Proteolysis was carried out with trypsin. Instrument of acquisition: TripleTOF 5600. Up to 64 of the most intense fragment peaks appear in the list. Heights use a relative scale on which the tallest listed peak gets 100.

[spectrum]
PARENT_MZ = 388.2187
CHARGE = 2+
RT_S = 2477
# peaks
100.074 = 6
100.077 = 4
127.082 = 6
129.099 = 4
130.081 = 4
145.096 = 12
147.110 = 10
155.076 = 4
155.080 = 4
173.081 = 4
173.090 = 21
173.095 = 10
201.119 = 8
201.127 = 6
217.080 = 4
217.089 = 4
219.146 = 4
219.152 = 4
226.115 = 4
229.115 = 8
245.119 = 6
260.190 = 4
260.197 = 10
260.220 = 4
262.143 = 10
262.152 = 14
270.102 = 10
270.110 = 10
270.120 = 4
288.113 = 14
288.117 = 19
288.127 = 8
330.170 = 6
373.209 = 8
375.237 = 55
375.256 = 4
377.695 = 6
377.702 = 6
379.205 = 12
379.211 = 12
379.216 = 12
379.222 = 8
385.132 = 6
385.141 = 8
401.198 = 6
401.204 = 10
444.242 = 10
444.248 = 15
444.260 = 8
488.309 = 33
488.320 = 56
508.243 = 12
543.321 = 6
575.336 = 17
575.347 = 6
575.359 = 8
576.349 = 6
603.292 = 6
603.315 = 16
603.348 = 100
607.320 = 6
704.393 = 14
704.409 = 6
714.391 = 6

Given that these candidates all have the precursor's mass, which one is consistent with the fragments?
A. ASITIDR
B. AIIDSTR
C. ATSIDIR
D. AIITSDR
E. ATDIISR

E, which is ATDIISR.

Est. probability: 0.98
Identified fragments: 262.152 [y2] | 375.237 [y3] | 488.320 [y4] | 603.348 [y5] | 704.393 [y6] | 173.090 [b2] | 288.117 [b3] | 401.204 [b4] | 155.080 [b2-18] | 270.110 [b3-18] | 145.096 [a2] | 373.209 [a4] | 379.216 [p-18^2] | 217.080 [int TD]